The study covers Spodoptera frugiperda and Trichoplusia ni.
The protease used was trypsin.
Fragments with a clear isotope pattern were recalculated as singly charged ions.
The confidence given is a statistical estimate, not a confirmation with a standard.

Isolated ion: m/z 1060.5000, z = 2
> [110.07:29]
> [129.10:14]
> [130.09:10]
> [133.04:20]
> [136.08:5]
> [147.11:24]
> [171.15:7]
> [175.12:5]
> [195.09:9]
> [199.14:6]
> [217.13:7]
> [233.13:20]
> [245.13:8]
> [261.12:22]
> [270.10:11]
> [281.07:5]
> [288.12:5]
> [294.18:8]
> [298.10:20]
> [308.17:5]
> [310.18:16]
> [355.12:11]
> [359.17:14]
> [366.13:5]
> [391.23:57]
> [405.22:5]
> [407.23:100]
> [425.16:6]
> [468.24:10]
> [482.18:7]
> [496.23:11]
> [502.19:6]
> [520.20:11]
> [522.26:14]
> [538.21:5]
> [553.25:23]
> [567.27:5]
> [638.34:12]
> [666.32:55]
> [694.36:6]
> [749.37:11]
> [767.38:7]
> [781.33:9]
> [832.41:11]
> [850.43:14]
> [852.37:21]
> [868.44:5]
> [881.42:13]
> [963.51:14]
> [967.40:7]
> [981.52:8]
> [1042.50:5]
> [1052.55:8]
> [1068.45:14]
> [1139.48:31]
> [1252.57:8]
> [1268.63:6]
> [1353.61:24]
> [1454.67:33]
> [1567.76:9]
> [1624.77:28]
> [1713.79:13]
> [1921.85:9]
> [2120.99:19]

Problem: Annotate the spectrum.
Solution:
y1 147.11
y2 310.18
y3 407.23
y4 522.26
y7 781.33
y8 852.37
y9 967.40
y10 1068.45
y11 1139.48
y12 1252.57
y13 1353.61
y15 1567.76
y16 1624.77
y17^2+ 881.42
y18 1921.85
b2 199.14
b3 359.17
b4 496.23
b5 553.25
b7 767.38
b8 868.44
b9 981.52
b10 1052.55
b12 1268.63
b17 1713.79
y1-H2O 129.10
y1-NH3 130.09
b7-H2O 749.37
b8-H2O 850.43
b9-H2O 963.51
a2 171.15
a4 468.24
int HG 195.09
int PY-CO 233.13
int PY 261.12
int C(cam)H-CO 270.10
int ATD 288.12
int C(cam)H 298.10
int HGL 308.17
int C(cam)HG 355.12
immonium H 110.07
immonium C(cam) 133.04
immonium Y 136.08

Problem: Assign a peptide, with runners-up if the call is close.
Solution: VVC(cam)HGLTTIATDADGSDPYK
Confidence in the match: 0.99

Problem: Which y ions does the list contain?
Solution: y1, y2, y3, y4, y7, y8, y9, y10, y11, y12, y13, y15, y16, y17 and y18.

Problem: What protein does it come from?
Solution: ethanolamine-phosphate cytidylyltransferase (LOC126910649, A0A2H1V870, Spodoptera frugiperda), residues 291 to 310.

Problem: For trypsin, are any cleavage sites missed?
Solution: Missed cleavages: none.

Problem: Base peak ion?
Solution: The ion y3 gives the peak at m/z 407.23; it corresponds to the last 3 residues (PYK), charge 1+.